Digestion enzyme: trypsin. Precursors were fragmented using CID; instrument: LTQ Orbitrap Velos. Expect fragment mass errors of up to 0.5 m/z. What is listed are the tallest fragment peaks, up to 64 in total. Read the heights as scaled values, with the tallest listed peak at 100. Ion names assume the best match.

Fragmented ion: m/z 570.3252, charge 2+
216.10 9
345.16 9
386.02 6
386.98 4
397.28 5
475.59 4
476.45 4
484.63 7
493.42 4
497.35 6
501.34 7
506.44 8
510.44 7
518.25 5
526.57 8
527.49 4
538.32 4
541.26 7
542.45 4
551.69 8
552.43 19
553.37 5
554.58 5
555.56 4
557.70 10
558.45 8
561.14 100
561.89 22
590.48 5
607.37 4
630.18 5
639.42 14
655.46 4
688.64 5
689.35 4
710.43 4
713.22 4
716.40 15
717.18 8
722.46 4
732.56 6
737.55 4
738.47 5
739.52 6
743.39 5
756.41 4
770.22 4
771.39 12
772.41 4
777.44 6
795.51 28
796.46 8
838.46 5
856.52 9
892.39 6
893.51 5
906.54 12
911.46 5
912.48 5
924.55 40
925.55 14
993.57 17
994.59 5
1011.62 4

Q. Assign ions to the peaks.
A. 397.28 is y3 | 510.44 is y4 | 639.42 is y5 | 738.47 is y6 | 795.51 is y7 | 924.55 is y8 | 216.10 is b2 | 345.16 is b3 | 501.34 is b5 | 743.39 is b7 | 856.52 is b8 | 993.57 is b9 | 493.42 is y4-NH3 | 777.44 is y7-H2O | 906.54 is y8-H2O | 838.46 is b8-H2O | 561.14 is precursor-H2O++ | 796.46 is y7 iso1 | 925.55 is y8 iso1 | 994.59 is b9 iso1

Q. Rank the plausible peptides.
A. SKEGVEILHK, probability 99%

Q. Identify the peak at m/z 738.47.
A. The signal at m/z 738.47 corresponds to y6, namely the last 6 residues (VEILHK), charge 1+.

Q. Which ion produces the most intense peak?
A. m/z 561.14: precursor-H2O++, the whole peptide after loss of water.

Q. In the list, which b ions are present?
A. b2, b3, b5, b7, b8 and b9.

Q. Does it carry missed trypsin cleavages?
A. Yes: after K2 (1 in all).